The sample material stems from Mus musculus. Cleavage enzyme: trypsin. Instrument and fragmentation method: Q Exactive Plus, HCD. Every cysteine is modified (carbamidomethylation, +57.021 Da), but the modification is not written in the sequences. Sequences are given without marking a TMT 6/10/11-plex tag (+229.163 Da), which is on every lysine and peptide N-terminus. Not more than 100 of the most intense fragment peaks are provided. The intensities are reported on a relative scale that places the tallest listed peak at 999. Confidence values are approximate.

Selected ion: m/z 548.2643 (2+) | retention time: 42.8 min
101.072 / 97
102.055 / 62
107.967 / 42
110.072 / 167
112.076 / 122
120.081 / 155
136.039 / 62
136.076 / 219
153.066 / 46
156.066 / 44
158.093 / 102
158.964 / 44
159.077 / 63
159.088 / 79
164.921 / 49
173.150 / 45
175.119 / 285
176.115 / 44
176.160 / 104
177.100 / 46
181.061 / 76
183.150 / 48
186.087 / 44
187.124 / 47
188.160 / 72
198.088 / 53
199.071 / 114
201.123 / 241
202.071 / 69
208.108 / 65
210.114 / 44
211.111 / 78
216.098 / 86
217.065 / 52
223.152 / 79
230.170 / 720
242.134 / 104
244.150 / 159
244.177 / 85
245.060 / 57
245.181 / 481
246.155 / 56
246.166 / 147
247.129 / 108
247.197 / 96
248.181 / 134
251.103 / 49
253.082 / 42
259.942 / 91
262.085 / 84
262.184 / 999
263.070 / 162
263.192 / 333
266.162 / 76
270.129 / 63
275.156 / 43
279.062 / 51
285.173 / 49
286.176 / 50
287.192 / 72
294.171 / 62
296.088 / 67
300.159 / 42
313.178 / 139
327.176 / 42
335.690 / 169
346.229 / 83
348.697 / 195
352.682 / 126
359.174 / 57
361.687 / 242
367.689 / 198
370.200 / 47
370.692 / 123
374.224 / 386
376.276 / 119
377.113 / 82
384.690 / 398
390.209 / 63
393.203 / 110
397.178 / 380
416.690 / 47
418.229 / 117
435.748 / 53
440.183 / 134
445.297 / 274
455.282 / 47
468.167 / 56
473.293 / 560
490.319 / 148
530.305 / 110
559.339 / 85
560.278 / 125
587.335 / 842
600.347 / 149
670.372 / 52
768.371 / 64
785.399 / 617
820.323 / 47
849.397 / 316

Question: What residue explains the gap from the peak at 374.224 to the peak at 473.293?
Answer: Spacing 99.069 -> valine (V), residue mass 99.068.

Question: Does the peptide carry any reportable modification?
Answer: Yes, this peptide carries oxidation on M5.

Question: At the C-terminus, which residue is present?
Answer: Aspartate, D.

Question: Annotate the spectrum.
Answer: 230.170 = tag ion, 247.129 = y2, 287.192 = b1, 346.229 = a2, 374.224 = b2, 445.297 = a3, 455.282 = b3-H2O, 473.293 = b3, 559.339 = a4, 587.335 = b4, 670.372 = b5-CH4SO, 785.399 = b6-CH4SO, 849.397 = b6

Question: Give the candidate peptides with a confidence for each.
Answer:
* GSVNM[Oxidation]DLD: high, 90%

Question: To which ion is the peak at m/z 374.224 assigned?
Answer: At m/z 374.224: b2, corresponding to the first 2 residues (GS), charge 1+.

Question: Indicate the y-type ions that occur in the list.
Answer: y2.

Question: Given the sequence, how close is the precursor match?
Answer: m/z (calc) = 548.2631; error = +2.2 ppm.